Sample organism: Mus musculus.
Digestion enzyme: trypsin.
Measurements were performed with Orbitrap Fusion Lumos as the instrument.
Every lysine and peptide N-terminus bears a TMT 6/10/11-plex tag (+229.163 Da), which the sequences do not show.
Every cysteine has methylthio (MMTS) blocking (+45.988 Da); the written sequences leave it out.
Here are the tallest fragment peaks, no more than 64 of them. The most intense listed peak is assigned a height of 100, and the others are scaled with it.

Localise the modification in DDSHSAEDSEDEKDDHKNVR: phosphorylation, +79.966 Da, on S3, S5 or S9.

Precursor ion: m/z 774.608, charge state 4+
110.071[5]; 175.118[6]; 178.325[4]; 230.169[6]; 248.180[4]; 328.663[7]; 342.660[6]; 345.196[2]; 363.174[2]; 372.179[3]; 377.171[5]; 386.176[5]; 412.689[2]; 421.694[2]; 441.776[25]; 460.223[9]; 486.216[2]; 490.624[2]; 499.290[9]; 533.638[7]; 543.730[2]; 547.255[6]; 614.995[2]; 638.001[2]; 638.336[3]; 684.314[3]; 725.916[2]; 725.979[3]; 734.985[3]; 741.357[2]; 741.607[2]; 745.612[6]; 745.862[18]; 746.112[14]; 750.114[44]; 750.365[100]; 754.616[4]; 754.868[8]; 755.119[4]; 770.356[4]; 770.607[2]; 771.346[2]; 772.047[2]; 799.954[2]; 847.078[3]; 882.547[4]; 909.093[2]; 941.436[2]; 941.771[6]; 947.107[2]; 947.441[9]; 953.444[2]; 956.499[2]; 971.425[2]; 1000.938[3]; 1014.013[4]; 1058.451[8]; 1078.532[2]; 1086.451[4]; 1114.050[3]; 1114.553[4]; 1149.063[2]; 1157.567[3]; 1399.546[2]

b5^2 at 386.176, b8^2 at 543.730 and b8 at 1086.451 can be matched with the modification on S9, but not with it on S5. When tested against b4^2 at 342.660, b5^2 at 386.176 and b3 at 547.255, the placement at S9 holds and the placement at S3 does not. The modification lies on S9, hence DDSHSAEDS[Phospho]EDEKDDHKNVR.

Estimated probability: 99%
Interpreted peaks: H immonium (110.071), y1 (175.118), whole tag (230.169), b4^2 (342.660), b1 (345.196), b5-H2O^2 (377.171), b5^2 (386.176), b6-H2O^2 (412.689), b6^2 (421.694), y5^2 (441.776), b2 (460.223), b7^2 (486.216), y8^3 (490.624), y6^2 (499.290), y9^3 (533.638), b8^2 (543.730), b3 (547.255), y11^3 (614.995), b4 (684.314), precursor-H3PO4^4 (750.114), precursor-H3PO4^4+i (750.365), precursor-NH3^4 (770.356), precursor-NH3^4+i (770.607), b5 (771.346), y9^2 (799.954), y5 (882.547), y12-H3PO4^2 (956.499), b7 (971.425), b14-H3PO4^2 (1000.938), y13-H3PO4^2 (1014.013), b15-H3PO4^2 (1058.451), y14-H3PO4^2 (1078.532), b8 (1086.451), y15-H3PO4^2 (1114.050), y15-H3PO4^2+i (1114.553), y16-H3PO4^2 (1157.567), b11-H3PO4 (1399.546)